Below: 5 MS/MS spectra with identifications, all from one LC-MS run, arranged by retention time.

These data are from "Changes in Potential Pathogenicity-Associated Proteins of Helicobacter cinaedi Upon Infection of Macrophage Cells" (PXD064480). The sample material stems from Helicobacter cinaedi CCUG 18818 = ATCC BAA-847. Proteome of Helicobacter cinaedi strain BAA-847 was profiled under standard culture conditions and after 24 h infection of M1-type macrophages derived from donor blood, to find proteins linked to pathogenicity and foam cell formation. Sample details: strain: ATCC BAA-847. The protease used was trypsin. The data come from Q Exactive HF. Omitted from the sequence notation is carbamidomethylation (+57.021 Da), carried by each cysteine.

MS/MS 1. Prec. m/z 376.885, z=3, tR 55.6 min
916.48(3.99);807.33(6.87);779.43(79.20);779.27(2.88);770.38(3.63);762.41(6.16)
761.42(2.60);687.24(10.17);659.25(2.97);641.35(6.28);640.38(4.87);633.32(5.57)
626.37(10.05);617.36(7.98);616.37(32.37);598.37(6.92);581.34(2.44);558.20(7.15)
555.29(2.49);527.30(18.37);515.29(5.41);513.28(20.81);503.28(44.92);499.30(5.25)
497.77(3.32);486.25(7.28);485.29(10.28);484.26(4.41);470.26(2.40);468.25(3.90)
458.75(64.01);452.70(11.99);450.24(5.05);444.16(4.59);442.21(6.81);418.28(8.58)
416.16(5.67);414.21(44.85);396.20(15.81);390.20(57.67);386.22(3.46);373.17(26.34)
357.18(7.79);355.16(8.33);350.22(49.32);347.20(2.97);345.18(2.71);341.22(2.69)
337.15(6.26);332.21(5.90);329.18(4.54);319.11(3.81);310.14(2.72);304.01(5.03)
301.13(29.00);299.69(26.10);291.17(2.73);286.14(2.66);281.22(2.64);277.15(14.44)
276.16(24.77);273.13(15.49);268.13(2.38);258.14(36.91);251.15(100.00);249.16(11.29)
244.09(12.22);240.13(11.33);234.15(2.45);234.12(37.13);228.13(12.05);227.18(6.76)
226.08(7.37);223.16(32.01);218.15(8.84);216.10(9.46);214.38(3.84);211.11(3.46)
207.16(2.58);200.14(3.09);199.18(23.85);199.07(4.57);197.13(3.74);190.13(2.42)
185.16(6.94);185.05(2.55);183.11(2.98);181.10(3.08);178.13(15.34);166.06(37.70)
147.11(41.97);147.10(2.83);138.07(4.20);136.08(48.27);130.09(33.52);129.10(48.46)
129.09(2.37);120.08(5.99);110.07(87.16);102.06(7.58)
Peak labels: 102.06 is Imm-E | 110.07 is Imm-H | 129.10 is y1-H2O+ | 130.09 is y1-NH3+ | 136.08 is Imm-Y | 147.11 is y1+ | 185.16 is a2+ | 199.18 is internal-LL-CO | 200.14 is internal-LN-CO | 216.10 is internal-NE-CO | 223.16 is internal-LH-CO | 226.08 is internal-NE-H2O | 227.18 is internal-LL | 228.13 is internal-LN | 244.09 is internal-NE | 249.16 is internal-YL-CO | 251.15 is internal-LH | 258.14 is y2-H2O+ | 273.13 is internal-HY-CO | 276.16 is y2+ | 277.15 is internal-YL | 301.13 is internal-HY | 332.21 is b3-H2O+ | 341.22 is internal-LLN | 350.22 is b3+ | 357.18 is internal-LNE | 373.17 is y3-NH3+ | 390.20 is y3+ | 414.21 is internal-LHY | 450.24 is y7-NH3++ | 458.75 is y7++ | 470.26 is internal-LLNE | 485.29 is a4+ | 503.28 is y4+ | 513.28 is b4+ | 515.29 is y8++ | 527.30 is internal-LHYL | 616.37 is y5+ | 626.37 is b5+ | 761.42 is y6-H2O+ | 762.41 is y6-NH3+ | 779.43 is y6+ | 916.48 is y7+
Sequence: VLHYLLNEK
P(correct): 0.99

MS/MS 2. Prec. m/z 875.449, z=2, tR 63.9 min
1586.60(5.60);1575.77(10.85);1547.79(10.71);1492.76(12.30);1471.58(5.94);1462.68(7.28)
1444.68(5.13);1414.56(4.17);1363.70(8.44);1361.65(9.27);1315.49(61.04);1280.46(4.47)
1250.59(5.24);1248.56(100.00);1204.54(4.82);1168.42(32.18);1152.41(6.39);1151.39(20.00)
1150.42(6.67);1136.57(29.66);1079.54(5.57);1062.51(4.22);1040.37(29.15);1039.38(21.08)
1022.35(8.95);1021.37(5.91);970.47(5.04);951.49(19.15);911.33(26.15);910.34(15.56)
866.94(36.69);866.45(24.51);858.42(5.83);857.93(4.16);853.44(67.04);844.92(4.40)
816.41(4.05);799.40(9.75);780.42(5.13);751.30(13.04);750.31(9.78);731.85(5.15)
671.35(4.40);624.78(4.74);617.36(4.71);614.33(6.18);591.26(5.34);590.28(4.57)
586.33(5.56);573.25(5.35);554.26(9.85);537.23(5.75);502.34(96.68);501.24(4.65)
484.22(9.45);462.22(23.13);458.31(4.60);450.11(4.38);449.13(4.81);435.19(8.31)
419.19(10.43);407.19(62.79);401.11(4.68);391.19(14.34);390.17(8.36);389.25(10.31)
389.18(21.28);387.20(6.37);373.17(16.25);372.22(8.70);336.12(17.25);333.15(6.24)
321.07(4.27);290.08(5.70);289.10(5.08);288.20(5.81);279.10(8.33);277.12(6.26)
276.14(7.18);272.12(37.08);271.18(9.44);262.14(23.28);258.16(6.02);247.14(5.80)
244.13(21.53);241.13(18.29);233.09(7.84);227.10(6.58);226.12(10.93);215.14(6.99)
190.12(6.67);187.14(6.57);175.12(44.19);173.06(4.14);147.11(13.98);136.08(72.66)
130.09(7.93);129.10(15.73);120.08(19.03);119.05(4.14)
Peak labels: 136.08 is Imm-Y | 175.12 is y1+ | 187.14 is internal-IT-CO | 215.14 is internal-IT | 241.13 is b2-NH3+ | 258.16 is b2+ | 271.18 is y2-NH3+ | 279.10 is internal-YD | 288.20 is y2+ | 372.22 is y3-NH3+ | 387.20 is b3+ | 389.25 is y3+ | 484.22 is b4-NH3+ | 501.24 is b4+ | 502.34 is y4+ | 586.33 is a5+ | 614.33 is b5+ | 617.36 is y5+ | 624.78 is b11++ | 671.35 is b6+ | 731.85 is b13++ | 780.42 is y6+ | 799.40 is b7+ | 816.41 is y14-NH3++ | 866.45 is prec-H2O++ | 866.94 is prec-NH3++ | 951.49 is y8+ | 970.47 is b9+ | 1062.51 is y9-NH3+ | 1079.54 is y9+ | 1136.57 is y10+ | 1248.56 is b11+ | 1361.65 is b12+ | 1363.70 is y12+ | 1444.68 is b13-H2O+ | 1492.76 is y13+ | 1547.79 is a14+ | 1575.77 is b14+
Sequence: TRENLGQGNYDITIR
P(correct): 0.99

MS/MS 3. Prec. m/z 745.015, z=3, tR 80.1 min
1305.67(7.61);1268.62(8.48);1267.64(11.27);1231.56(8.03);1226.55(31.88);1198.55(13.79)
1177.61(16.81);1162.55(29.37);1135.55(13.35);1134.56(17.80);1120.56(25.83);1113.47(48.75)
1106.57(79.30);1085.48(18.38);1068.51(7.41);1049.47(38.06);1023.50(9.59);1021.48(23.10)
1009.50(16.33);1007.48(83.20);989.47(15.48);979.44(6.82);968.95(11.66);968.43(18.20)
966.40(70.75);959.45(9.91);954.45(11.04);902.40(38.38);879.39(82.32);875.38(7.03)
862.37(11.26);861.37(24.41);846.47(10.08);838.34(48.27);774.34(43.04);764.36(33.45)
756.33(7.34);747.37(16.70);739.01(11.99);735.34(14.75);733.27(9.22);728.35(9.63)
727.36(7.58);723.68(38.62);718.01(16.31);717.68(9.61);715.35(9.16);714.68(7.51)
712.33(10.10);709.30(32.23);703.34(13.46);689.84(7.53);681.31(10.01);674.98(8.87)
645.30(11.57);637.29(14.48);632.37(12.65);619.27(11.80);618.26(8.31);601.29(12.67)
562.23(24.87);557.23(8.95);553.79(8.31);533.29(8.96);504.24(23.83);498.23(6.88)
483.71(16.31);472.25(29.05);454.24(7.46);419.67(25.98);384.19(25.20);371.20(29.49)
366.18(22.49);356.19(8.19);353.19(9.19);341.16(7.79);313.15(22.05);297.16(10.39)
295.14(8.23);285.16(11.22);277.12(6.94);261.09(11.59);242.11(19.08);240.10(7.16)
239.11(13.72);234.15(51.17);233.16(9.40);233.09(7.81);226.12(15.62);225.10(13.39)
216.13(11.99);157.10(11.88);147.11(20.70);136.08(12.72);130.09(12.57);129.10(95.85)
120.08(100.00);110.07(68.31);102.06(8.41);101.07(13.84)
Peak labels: 101.07 is Imm-Q | 102.06 is Imm-E | 110.07 is Imm-H | 120.08 is Imm-F | 129.10 is y1-H2O+ | 130.09 is y1-NH3+ | 136.08 is Imm-Y | 147.11 is y1+ | 216.13 is y2-H2O+ | 225.10 is internal-HS | 234.15 is y2+ | 239.11 is internal-TH | 277.12 is internal-EF | 353.19 is y3-H2O+ | 371.20 is y3+ | 419.67 is b6++ | 454.24 is y4-H2O+ | 472.25 is y4+ | 483.71 is b7++ | 504.24 is y8++ | 557.23 is b8++ | 562.23 is b4+ | 601.29 is y5+ | 645.30 is b5-CH4SO+ | 689.84 is y11-NH3++ | 709.30 is b5+ | 723.68 is prec-CH4SO+++ | 735.34 is b11++ | 739.01 is prec-H2O+++ | 764.36 is y6+ | 774.34 is b6-CH4SO+ | 838.34 is b6+ | 861.37 is y7-H2O+ | 862.37 is y7-NH3+ | 879.39 is y7+ | 902.40 is b7-CH4SO+ | 966.40 is b7+ | 989.47 is y8-H2O+ | 1007.48 is y8+ | 1049.47 is b8-CH4SO+ | 1085.48 is a8+ | 1113.47 is b8+ | 1120.56 is y9+ | 1162.55 is b9-CH4SO+ | 1226.55 is b9+ | 1267.64 is y10+
Sequence: M[Oxidation]REEFEQFIKDYETHSK
P(correct): 0.99

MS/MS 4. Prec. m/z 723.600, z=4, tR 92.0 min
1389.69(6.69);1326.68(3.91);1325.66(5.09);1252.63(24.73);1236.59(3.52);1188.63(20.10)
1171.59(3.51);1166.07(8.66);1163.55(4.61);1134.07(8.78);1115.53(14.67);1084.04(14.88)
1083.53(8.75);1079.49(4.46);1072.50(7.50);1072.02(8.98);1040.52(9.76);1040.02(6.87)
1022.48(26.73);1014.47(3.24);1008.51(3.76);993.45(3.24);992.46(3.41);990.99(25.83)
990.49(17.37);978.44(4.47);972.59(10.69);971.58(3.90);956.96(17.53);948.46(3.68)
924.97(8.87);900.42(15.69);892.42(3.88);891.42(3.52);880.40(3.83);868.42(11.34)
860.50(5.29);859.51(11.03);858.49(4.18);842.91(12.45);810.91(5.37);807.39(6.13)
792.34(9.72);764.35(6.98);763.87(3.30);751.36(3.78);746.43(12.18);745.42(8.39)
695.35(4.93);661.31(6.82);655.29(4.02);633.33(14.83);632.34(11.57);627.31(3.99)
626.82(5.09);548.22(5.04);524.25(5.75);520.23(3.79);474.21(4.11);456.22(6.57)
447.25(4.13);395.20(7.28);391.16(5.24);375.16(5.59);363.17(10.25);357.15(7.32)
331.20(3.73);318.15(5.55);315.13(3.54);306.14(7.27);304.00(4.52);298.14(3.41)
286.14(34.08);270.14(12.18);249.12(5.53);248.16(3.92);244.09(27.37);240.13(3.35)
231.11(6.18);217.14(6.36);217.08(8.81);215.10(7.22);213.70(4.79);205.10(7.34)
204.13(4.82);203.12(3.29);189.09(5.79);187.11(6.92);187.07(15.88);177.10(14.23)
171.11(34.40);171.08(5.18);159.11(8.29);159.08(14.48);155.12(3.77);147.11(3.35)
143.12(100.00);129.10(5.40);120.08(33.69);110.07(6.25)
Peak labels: 110.07 is Imm-H | 120.08 is Imm-F | 129.10 is y1-H2O+ | 143.12 is a2+ | 147.11 is y1+ | 159.08 is internal-AS | 159.11 is internal-SV-CO | 171.08 is internal-TS-H2O | 171.11 is b2+ | 177.10 is internal-GF-CO | 187.07 is internal-DA | 187.11 is internal-SV | 189.09 is internal-TS | 205.10 is internal-GF | 215.10 is internal-VD | 231.11 is internal-FT-H2O | 244.09 is internal-EN | 248.16 is y2+ | 249.12 is internal-FT | 286.14 is b3+ | 306.14 is internal-GFT | 318.15 is internal-SVM | 331.20 is y3-CH4SO+ | 391.16 is internal-DAGF | 395.20 is y3+ | 626.82 is y10++ | 695.35 is y11++ | 751.36 is y6+ | 763.87 is y12++ | 807.39 is y13++ | 810.91 is y14-CH4SO++ | 842.91 is y14++ | 868.42 is y15-CH4SO++ | 880.40 is y7+ | 891.42 is y15-H2O++ | 900.42 is y15++ | 924.97 is y16-CH4SO++ | 948.46 is y16-NH3++ | 956.96 is y16++ | 990.49 is y8-H2O+ | 1008.51 is y8+ | 1022.48 is y17++ | 1040.02 is y18-CH4SO++ | 1040.52 is y18-CH4SO++ isotope | 1072.02 is y18++ | 1083.53 is y19-CH4SO++ | 1084.04 is y19-CH4SO++ isotope | 1115.53 is y19++ | 1166.07 is y20++ | 1188.63 is y10-CH4SO+ | 1252.63 is y10+ | 1389.69 is y11+
Sequence: AVDAGFTSVMIDASHHPFKENLEM[Oxidation]TK
P(correct): 0.99

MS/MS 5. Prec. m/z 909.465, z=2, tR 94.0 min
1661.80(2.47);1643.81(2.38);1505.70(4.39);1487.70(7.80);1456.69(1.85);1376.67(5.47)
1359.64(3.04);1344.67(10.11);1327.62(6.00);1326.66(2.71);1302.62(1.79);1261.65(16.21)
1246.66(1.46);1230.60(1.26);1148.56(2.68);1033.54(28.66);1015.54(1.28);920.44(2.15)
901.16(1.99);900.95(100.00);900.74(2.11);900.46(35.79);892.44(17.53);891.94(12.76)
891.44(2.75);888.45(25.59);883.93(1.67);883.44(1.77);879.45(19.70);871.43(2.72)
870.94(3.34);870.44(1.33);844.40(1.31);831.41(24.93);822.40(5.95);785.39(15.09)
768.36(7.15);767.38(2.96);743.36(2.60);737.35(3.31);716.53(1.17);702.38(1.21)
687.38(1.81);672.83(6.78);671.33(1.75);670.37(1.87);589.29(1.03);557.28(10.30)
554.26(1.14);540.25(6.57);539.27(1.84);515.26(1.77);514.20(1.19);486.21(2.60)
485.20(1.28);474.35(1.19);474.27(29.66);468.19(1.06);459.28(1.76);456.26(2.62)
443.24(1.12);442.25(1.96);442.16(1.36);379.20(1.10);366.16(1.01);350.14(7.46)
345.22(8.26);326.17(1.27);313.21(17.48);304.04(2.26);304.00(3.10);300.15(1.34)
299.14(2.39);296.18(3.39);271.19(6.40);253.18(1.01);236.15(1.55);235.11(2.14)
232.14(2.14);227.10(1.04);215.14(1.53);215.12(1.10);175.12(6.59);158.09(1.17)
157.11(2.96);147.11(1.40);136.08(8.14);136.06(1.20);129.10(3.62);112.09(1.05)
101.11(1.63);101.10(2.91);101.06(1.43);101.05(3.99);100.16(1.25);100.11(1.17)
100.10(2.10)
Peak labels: 112.09 is Imm-R-NH3 | 157.11 is y1-H2O+ | 158.09 is y1-NH3+ | 175.12 is y1+ | 215.12 is y2-NH3+ | 232.14 is y2+ | 296.18 is b2-NH3+ | 313.21 is b2+ | 345.22 is y3+ | 442.25 is b3+ | 456.26 is y4-H2O+ | 474.27 is y4+ | 539.27 is b4-H2O+ | 540.25 is b4-NH3+ | 557.28 is b4+ | 589.29 is y5+ | 670.37 is b5+ | 672.83 is b11++ | 702.38 is y6+ | 737.35 is b12++ | 767.38 is b6-H2O+ | 768.36 is b6-NH3+ | 785.39 is b6+ | 822.40 is b14++ | 831.41 is y14++ | 900.46 is prec-H2O++ | 900.95 is prec-NH3++ | 920.44 is y8+ | 1015.54 is y9-H2O+ | 1033.54 is y9+ | 1148.56 is y10+ | 1261.65 is y11+ | 1326.66 is b11-H2O+ | 1327.62 is b11-NH3+ | 1344.67 is b11+ | 1359.64 is y12-NH3+ | 1376.67 is y12+ | 1456.69 is b12-NH3+ | 1487.70 is y13-H2O+ | 1505.70 is y13+ | 1643.81 is b14+ | 1661.80 is y14+
Sequence: RREDIDISMLDELGR
P(correct): 0.99